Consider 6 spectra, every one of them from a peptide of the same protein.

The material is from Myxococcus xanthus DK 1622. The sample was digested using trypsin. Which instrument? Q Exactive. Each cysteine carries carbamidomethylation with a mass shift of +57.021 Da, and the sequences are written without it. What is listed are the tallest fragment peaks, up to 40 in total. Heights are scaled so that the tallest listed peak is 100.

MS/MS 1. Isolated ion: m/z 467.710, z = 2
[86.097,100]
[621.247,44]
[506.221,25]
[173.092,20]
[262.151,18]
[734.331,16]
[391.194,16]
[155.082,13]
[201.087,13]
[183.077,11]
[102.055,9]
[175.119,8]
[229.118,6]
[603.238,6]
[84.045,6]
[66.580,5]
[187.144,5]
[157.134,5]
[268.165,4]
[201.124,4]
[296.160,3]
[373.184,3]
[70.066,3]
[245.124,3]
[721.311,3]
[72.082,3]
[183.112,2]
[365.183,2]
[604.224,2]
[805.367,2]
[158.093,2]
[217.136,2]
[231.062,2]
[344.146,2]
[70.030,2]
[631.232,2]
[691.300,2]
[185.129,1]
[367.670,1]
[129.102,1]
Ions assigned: 175.12: y(1) +R | 262.15: y(2) +S | 391.19: y(3) +E | 506.22: y(4) +D | 621.25: y(5) +D | 734.33: y(6) +L | 367.67: y(6)(2+) | 805.37: y(7) +A | 201.09: b(2) +EA | 158.09: y(1)-NH3 | 245.12: y(2)-NH3 | 373.18: y(3)-H2O | 603.24: y(5)-H2O | 604.22: y(5)-NH3 | 183.08: b(2)-H2O | 296.16: b(3)-H2O | 102.06: a(1) | 173.09: a(2) | 157.13: int. AL-CO | 185.13: int. AL | 201.12: int. LD-CO | 229.12: int. LD | 231.06: int. DD | 344.15: int. LDD | 84.05: imm(E-H2O) | 86.10: imm(L/I)
Possible peptides:
1. EALDDESR (firm, 99%)

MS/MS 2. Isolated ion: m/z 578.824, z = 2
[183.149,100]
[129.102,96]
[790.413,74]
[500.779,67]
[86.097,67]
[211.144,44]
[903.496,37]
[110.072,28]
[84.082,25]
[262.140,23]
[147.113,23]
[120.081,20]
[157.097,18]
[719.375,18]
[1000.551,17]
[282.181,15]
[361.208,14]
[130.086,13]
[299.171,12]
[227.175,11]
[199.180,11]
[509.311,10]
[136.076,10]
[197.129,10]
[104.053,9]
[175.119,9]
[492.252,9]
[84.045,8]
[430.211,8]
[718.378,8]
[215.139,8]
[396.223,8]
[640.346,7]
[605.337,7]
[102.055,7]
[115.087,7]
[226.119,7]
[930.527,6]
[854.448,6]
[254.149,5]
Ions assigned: 147.11: y(1) +K | 262.14: y(2) +D | 361.21: y(3) +V | 492.25: y(4) +M | 605.34: y(5) +L | 719.38: y(6) +N | 790.41: y(7) +A | 903.50: y(8) +L | 1000.55: y(9) +P | 500.78: y(9)(2+) | 157.10: b(2) +GV | 254.15: b(3) +P | 130.09: y(1)-NH3 | 129.10: a(2) | 183.15: int. PL-CO | 197.13: int. VP | 211.14: int. PL | 282.18: int. PLA | 299.17: int. LAN | 396.22: int. PLAN | 430.21: int. ANLM | 509.31: int. PLANL | 640.35: int. PLANLM | 84.08: imm(K-NH3) | 86.10: imm(L/I) | 104.05: imm(M)
Possible peptides:
1. GVPLANLMVDK (firm, 99%)

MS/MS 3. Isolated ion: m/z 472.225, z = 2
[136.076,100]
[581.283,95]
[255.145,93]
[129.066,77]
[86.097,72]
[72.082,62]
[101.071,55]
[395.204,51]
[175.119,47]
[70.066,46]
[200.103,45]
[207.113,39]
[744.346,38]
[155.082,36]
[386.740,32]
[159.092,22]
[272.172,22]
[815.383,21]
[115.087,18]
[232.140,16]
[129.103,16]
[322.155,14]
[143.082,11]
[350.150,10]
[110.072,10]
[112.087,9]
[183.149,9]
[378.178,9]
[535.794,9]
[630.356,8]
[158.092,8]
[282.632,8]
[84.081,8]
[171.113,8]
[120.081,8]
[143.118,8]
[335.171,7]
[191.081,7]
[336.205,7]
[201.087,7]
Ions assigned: 175.12: y(1) +R | 232.14: y(2) +G | 395.20: y(3) +Y | 581.28: y(4) +W | 744.35: y(5) +Y | 815.38: y(6) +A | 129.07: b(2) +GA | 200.10: b(3) +A | 158.09: y(1)-NH3 | 378.18: y(3)-NH3 | 282.63: y(4)-NH3(2+) | 101.07: a(2) | 115.09: int. AA-CO | 143.08: int. AA | 322.16: int. YW-CO | 350.15: int. YW | 112.09: imm(R-NH3) | 136.08: imm(Y) | 159.09: imm(W)
Possible peptides:
1. GAAYWYGR (firm, 99%)

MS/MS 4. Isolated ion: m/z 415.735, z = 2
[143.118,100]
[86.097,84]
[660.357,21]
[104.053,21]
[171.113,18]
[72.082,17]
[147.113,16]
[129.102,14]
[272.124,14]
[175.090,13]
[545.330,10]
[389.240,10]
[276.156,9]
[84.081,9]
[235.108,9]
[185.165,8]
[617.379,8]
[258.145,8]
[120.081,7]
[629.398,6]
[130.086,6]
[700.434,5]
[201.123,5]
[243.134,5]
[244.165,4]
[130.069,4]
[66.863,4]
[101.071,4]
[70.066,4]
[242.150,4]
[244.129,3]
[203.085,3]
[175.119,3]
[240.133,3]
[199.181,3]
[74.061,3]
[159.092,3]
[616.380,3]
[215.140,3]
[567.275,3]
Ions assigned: 147.11: y(1) +K | 276.16: y(2) +E | 389.24: y(3) +L | 545.33: y(5) +GV | 660.36: y(6) +D | 171.11: b(2) +GL | 129.10: y(1)-H2O | 130.09: y(1)-NH3 | 143.12: a(2) | 258.15: a(3) | 215.14: int. LE-CO | 243.13: int. LE | 272.12: int. DGV | 72.08: imm(V) | 84.08: imm(K-NH3) | 86.10: imm(L/I)
Possible peptides:
1. GLDGVLEK (firm, 99%)

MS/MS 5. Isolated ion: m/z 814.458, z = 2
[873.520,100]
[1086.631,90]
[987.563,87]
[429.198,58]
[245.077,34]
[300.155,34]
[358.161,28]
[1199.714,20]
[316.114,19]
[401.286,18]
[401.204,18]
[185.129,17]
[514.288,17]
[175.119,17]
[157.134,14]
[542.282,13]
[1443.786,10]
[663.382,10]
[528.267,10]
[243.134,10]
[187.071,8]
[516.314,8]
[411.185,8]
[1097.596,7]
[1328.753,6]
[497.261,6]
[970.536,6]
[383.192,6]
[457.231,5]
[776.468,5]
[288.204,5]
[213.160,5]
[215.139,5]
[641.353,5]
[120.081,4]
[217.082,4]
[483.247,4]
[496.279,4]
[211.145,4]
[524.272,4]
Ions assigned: 175.12: y(1) +R | 288.20: y(2) +I | 401.29: y(3) +L | 516.31: y(4) +D | 663.38: y(5) +F | 776.47: y(6) +I | 873.52: y(7) +P | 987.56: y(8) +N | 1086.63: y(9) +V | 1199.71: y(10) +I | 1328.75: y(11) +E | 1443.79: y(12) +D | 185.13: b(2) +LA | 300.16: b(3) +D | 429.20: b(4) +E | 542.28: b(5) +I | 641.35: b(6) +V | 970.54: y(8)-NH3 | 411.19: b(4)-H2O | 524.27: b(5)-H2O | 157.13: a(2) | 401.20: a(4) | 514.29: a(5) | 187.07: int. AD | 211.15: int. PI | 213.16: int. IV | 215.14: int. EI-CO | 217.08: int. DE-CO | 243.13: int. EI | 245.08: int. DE | 316.11: int. ADE | 358.16: int. DEI | 457.23: int. DEIV | 120.08: imm(F)
Possible peptides:
1. LADEIVNPIFDLIR (firm, 99%)

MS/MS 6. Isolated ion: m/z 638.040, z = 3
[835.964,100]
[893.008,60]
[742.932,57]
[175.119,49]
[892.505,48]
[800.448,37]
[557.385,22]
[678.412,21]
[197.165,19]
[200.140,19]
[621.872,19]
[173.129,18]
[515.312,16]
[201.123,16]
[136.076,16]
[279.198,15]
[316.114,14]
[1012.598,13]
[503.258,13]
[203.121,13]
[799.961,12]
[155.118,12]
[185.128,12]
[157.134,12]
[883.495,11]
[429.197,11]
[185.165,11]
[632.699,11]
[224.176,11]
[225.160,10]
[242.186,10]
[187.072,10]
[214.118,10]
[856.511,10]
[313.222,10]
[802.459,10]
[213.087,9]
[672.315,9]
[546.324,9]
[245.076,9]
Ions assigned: 175.12: y(1) +R | 557.39: y(4) +LIR | 279.20: y(4)(2+) | 515.31: y(8)(2+) | 621.87: y(10)(2+) +VN | 678.41: y(11)(2+) +I | 742.93: y(12)(2+) +E | 800.45: y(13)(2+) +D | 835.96: y(14)(2+) +A | 892.51: y(15)(2+) +L | 242.19: b(2) +KL | 313.22: b(3) +A | 883.50: b(8) | 802.46: y(6)-NH3 | 1012.60: y(8)-NH3 | 224.18: b(2)-H2O | 225.16: b(2)-NH3 | 157.13: int. LA-CO | 185.13: int. LA | 187.07: int. AD | 214.12: int. VN | 245.08: int. DE | 316.11: int. ADE | 429.20: int. LADE | 893.01: y(15)(2+) 13C
Possible peptides:
1. KLADEIVNPIFDLIRR (firm, 99%)

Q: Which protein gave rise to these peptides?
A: D-lysine 5,6-aminomutase, alpha subunit (kamD, Q1D462).

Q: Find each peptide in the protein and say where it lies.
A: KLADEIVNPIFDLIRR (16-31), LADEIVNPIFDLIR (17-30), GVPLANLMVDK (54-64), GAAYWYGR (74-81), EALDDESR (218-225), GLDGVLEK (494-501).

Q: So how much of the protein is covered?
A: 51 of its 516 residues (10%).